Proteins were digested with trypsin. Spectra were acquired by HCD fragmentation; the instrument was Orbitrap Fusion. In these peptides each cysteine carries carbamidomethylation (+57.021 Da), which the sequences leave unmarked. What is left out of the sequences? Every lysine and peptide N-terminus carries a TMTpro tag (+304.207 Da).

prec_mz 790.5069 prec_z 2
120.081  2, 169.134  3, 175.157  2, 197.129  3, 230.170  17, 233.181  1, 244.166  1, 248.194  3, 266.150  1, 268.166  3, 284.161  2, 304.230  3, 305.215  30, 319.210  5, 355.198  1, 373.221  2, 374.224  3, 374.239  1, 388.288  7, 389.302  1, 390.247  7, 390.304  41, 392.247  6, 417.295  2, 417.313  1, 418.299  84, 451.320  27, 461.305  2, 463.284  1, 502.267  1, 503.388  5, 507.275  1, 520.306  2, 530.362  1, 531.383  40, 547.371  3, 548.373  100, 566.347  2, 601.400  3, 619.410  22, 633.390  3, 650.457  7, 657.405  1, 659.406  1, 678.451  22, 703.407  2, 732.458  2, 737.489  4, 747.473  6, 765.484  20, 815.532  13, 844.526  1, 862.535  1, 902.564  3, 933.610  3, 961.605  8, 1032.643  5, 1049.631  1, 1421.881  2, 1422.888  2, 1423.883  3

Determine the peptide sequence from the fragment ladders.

A precursor at m/z 790.5069 with charge 2+ means a neutral mass of 1578.999 Da.

y series, read from the C-terminus, starting from water plus a proton (19.018):
y1 451.320: +432.302 = K(+304.21)
y2 548.373: +97.053 = P
y3 619.410: +71.037 = A
y5 815.532: +196.122 = a gap that fits P + V (order open)
y6 902.564: +87.032 = S
y7 1049.631: +147.067 = F
How far from the last y ion to MH+? 530.38 = a gap consistent with L/I + L/I, after taking off the terminal +304.21

We read the b series from the N-terminus, starting from a proton (1.007):
b1 418.299: +417.292 = L/I with the terminal +304.21
b2 531.383: +113.084 = L/I
b3 678.451: +147.068 = F
b4 765.484: +87.033 = S
b5 862.535: +97.051 = P
b6 961.605: +99.070 = V
b7 1032.643: +71.038 = A
Delta (MH+ - H2O - last b): 529.35 = a gap that fits K(+304.21) + P (order open)

The matched peptide reads IIFSPVAPK and has a calculated mass of 1578.999 Da. The ladders do not distinguish L from I.

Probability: 0.99
Assignments: 451.320 -> y1; 548.373 -> y2; 619.410 -> y3; 815.532 -> y5; 902.564 -> y6; 1049.631 -> y7; 418.299 -> b1; 531.383 -> b2; 678.451 -> b3; 765.484 -> b4; 862.535 -> b5; 961.605 -> b6; 1032.643 -> b7; 530.362 -> y2-H2O; 601.400 -> y3-H2O; 747.473 -> b4-H2O; 844.526 -> b5-H2O; 390.304 -> a1; 503.388 -> a2; 650.457 -> a3; 737.489 -> a4; 933.610 -> a6; 169.134 -> internal PV-CO; 197.129 -> internal PV; 266.150 -> internal SPV-H2O; 268.166 -> internal PVA; 284.161 -> internal SPV; 355.198 -> internal SPVA; 120.081 -> imm. F; 305.215 -> intact tag